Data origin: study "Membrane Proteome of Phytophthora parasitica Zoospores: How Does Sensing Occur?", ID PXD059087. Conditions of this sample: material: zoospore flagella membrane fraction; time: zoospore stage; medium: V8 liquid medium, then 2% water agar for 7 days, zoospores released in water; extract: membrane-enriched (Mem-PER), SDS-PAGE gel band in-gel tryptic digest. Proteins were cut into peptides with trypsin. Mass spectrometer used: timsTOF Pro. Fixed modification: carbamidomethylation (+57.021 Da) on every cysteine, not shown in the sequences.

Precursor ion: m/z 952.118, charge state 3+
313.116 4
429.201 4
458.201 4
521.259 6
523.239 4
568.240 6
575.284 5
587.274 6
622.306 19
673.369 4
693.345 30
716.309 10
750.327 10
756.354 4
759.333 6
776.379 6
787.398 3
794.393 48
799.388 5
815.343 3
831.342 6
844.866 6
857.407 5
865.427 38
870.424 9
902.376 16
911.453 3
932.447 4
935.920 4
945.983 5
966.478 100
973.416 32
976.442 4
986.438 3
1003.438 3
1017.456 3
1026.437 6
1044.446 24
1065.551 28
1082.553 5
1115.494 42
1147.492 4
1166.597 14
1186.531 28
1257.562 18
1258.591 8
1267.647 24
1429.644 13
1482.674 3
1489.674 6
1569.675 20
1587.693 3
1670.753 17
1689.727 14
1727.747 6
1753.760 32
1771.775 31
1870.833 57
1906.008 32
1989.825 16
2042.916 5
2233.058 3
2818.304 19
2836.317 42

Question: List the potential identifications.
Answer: LEGESAEDAAAAAADGSATTVTATATDASTK
Assignment confidence: secure

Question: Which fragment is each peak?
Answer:
429.201	b4
521.259	y5
575.284	y12-NH3++
587.274	b6
622.306	y6
693.345	y7
716.309	b7
776.379	y8-H2O
794.393	y8
799.388	y17++
831.342	b8
865.427	y9
870.424	y19++
902.376	b9
932.447	y21-H2O++
966.478	y10
973.416	b10
1026.437	b11-H2O
1044.446	b11
1065.551	y11
1115.494	b12
1166.597	y12
1186.531	b13
1257.562	b14
1267.647	y13
1569.675	b18-H2O
1587.693	b18
1771.775	b20-H2O
1870.833	b21-H2O
2042.916	b23-H2O

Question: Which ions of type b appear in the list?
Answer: b4, b6, b7, b8, b9, b10, b11, b12, b13, b14 and b18.

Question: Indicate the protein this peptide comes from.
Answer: Uncharacterized protein (AM587_10012665, W2NZQ0), residues 157 to 187.

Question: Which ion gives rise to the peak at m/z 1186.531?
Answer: Assignment for m/z 1186.531: b13, i.e. the first 13 residues (LEGESAEDAAAAA), charge 1+.

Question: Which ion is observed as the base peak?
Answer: You are looking at y10 at m/z 966.478, which corresponds to the last 10 residues (TATATDASTK), charge 1+.